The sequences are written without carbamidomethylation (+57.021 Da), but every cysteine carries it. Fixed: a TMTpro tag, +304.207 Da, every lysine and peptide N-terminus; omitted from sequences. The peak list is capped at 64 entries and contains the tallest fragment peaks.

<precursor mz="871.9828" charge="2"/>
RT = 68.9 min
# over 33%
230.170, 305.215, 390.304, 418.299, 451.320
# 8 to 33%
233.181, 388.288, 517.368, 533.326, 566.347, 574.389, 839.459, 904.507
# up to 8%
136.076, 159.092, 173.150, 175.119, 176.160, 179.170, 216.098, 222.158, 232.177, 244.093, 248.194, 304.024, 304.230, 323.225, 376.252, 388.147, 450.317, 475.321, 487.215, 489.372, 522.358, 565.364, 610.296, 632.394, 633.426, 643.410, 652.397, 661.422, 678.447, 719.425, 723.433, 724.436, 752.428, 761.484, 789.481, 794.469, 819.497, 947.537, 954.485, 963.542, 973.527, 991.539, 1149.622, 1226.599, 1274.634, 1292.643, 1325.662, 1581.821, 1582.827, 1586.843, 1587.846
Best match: IVGSQDSWDK
Confidence: very strong
Formula: C65[13C]14H125N15[15N]4O24
Error: +0.8 ppm
Matched intensity: 71%
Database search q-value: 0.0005
Protein: Estradiol 17-beta-dehydrogenase 2 (Hsd17b2, Q62730)
Species: Rattus norvegicus
Termini: one end was not made by the enzyme
Ion assignments: W immonium 159.092, int SQ 216.098, int QD 244.093, intact tag 305.215, int GSQD 388.147, a1 390.304, b1 418.299, y1 451.320, a2 489.372, b2 517.368, y2 566.347, b3 574.389, a4 633.426, b4-H2O 643.410, b4 661.422, y3 752.428, a5 761.484, b5 789.481, y4 839.459, b6 904.507, y5 954.485, a7 963.542, b7-H2O 973.527, b7 991.539, y8 1226.599, b9-H2O 1274.634, b9 1292.643, y9 1325.662

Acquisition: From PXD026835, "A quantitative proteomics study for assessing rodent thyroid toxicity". This sample is of Rattus norvegicus origin. Conditions of this sample: strain: Wistar (RjHan:WI), male; material: liver; fraction: 1. The protease used was trypsin. Instrument = Q Exactive HF; fragmentation = HCD.